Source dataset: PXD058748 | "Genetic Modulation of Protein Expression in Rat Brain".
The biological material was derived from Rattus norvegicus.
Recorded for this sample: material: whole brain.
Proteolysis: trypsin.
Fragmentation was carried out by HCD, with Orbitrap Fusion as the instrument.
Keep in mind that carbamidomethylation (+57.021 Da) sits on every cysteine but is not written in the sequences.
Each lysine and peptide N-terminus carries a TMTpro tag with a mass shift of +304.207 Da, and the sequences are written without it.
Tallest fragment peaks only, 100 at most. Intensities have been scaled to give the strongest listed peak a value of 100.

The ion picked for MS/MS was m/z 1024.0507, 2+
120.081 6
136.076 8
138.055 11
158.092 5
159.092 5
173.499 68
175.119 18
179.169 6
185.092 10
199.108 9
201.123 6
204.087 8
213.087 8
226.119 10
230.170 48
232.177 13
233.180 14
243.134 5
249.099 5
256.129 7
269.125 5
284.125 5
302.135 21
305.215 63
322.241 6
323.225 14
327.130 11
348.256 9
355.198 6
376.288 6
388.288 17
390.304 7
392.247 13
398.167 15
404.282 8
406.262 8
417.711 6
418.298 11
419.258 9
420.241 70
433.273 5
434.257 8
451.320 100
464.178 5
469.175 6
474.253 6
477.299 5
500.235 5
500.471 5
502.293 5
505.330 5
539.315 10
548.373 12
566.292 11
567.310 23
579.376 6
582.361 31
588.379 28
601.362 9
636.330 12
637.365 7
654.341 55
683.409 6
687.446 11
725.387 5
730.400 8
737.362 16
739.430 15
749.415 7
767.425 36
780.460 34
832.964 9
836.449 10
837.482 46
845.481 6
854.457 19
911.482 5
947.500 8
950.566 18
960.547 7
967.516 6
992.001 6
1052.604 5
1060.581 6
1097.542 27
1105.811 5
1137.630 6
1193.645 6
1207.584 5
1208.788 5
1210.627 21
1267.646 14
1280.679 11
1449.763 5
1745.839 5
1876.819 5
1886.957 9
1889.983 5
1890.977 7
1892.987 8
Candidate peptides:
#1 DFSISGGELGPTMK, probability 0.99
Molecular formula: C78[13C]14H149N17[15N]4O28S | Error: -4.1 ppm | Explained intensity: 50% | Bonds covered: 12 of 13 | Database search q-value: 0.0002 | Source protein: Long-chain-fatty-acid--CoA ligase ACSBG1 (Acsbg1, Q924N5) | Organism: Rattus norvegicus
Assignments: F immonium (120.08), int(PT) (199.11), int(SI) (201.12), int(EL) (243.13), int(GPT) (256.13), intact tag (305.22), a1 (392.25), b1 (420.24), y1 (451.32), a2 (539.32), b2 (567.31), y2 (582.36), b3-18 (636.33), b3 (654.34), y3 (683.41), a4 (739.43), b4-18 (749.42), b4 (767.43), y4 (780.46), b5-18 (836.45), y5 (837.48), b5 (854.46), b6 (911.48), y6 (950.57), b8 (1097.54), y9 (1193.65), b9 (1210.63), b10 (1267.65), y10 (1280.68)